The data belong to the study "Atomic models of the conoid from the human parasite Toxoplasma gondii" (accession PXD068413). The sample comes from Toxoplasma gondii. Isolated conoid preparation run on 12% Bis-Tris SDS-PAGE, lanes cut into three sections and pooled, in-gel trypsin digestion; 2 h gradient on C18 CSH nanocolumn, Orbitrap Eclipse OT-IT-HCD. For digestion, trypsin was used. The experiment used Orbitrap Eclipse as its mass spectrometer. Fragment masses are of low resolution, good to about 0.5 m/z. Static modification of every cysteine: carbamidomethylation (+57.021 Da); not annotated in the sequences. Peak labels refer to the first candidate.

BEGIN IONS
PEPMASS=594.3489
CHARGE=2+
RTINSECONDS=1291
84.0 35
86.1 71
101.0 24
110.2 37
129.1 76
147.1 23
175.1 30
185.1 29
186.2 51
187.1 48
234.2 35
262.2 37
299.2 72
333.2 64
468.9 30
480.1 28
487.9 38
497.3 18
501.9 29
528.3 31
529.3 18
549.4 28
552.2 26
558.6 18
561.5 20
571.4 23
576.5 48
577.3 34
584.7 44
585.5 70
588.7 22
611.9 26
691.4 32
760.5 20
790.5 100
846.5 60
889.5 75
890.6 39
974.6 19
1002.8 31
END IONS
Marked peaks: 175.1 -> y1 +R; 528.3 -> y4 +PQK; 691.4 -> y5 +Y; 790.5 -> y6 +V; 889.5 -> y7 +V; 1002.8 -> y8 +L; 501.9 -> y8^2; 186.2 -> b2 +NA; 299.2 -> b3 +L; 497.3 -> b5 +VV; 585.5 -> precursor-H2O^2; 86.1 -> L/I immonium; 890.6 -> y7 iso1
Hits:
- NALVVYPQKR, probability 99%
Monoisotopic mass: 1186.6822 Da; Explained intensity: 42%; Source protein: Vacuolar transporter chaperone complex subunit 2 (vtc2, A0A125YS36); Location: 138-147; Taxon: Toxoplasma gondii; Precursor neutral mass: 1186.683 Da; Residues whose order the peaks leave open: N1-A2, P7-K9